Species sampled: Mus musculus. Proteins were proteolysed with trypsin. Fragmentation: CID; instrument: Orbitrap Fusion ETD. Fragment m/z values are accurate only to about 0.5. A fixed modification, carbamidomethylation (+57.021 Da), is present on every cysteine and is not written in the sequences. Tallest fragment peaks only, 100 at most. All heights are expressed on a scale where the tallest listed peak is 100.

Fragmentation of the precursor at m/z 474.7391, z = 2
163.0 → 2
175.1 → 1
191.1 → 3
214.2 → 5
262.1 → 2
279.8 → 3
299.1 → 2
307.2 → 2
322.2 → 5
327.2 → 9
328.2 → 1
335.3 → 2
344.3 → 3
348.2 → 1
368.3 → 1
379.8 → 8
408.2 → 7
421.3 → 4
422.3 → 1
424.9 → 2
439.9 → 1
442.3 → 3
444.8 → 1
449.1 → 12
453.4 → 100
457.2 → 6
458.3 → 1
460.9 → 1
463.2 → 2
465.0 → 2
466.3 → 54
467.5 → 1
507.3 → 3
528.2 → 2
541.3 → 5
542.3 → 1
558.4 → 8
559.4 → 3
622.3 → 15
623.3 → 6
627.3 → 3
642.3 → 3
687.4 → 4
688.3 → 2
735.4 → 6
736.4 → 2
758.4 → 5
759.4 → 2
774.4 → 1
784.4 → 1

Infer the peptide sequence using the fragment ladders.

Precursor at m/z 474.7391 and 2+, hence neutral mass 947.464 Da.

y ions, from the C-terminus, starting at water plus a proton (19.018):
y2 322.2: +303.2 = a mass that would fit F + R, or M(+15.99) + R
y3 421.3: +99.1 = V
y4 558.4: +137.1 = H
y5 687.4: +129.0 = E
y6 758.4: +71.0 = A
From the final y ion to the whole peptide (MH+): 190.1 = a gap of unknown composition

b fragments, read from the N-terminus, starting with one proton (1.007):
b 191.1: +190.1 = a gap of unknown composition
b 528.2: +337.1 = a gap of unknown composition
b 627.3: +99.1 = V
Step from the last b ion to MH+ less water: 303.2 = a mass that would fit F + R, or M(+15.99) + R

Result: [190.1]AEHV[303.2], incomplete where a mass is shown.

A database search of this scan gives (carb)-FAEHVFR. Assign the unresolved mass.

190.1 = (carb)-F (calculated 190.074)
303.2 = FR (calculated 303.170)
Calculated mass 947.461 Da; observed 947.464 Da.

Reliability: 85%
Peak assignments:
- y6(2+), 379.8
- y4, 558.4
- y2, 322.2
- y4-17, 541.3
- y6, 758.4
- y5, 687.4
- y3, 421.3
- y4(2+), 279.8
- b1, 191.1
- y5(2+), 344.3
- b5, 627.3
- y4+i, 559.4
- b4, 528.2
- y5+i, 688.3
- y6+i, 759.4
- y4-17+i, 542.3
- y3+i, 422.3